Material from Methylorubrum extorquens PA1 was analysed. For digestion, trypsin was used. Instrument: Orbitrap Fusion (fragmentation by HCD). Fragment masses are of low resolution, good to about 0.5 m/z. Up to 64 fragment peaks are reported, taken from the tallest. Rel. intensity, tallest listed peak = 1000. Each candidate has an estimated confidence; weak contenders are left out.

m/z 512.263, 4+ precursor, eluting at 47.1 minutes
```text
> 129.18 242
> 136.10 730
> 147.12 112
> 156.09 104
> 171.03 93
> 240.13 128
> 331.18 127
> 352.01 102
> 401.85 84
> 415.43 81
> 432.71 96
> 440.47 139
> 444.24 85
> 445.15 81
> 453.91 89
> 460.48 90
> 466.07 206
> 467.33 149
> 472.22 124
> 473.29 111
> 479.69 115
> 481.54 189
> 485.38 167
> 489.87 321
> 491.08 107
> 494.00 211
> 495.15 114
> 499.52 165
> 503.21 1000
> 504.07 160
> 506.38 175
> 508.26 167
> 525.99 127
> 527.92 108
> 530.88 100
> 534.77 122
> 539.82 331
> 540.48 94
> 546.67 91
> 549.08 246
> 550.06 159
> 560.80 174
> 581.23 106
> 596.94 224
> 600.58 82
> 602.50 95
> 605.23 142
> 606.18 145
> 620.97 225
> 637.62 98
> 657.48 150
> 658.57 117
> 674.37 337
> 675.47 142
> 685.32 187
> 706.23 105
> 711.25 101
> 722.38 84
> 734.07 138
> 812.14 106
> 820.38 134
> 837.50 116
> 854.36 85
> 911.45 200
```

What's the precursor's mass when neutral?
A neutral mass of 2045.023 Da follows from (m/z − 1.00728) × 4.

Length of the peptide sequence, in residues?
Number of residues: 17.

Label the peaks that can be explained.
136.10 immonium Y | 674.37 y6+ or b5+ | 539.82 b9-H2O++ | 549.08 b9++ | 129.18 y1-H2O+ | 499.52 b8++ | 240.13 b2-H2O+ | 331.18 y3+ | 837.50 y7+ | 147.12 y1+

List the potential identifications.
EKTEWHSVVIYNDNLAK (confident)

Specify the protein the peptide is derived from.
Single-stranded DNA-binding protein (ssb, A0A2N9AS97), residues 50 to 66 (other genes whose proteins hold it: 1).

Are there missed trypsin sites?
1 missed, following K2.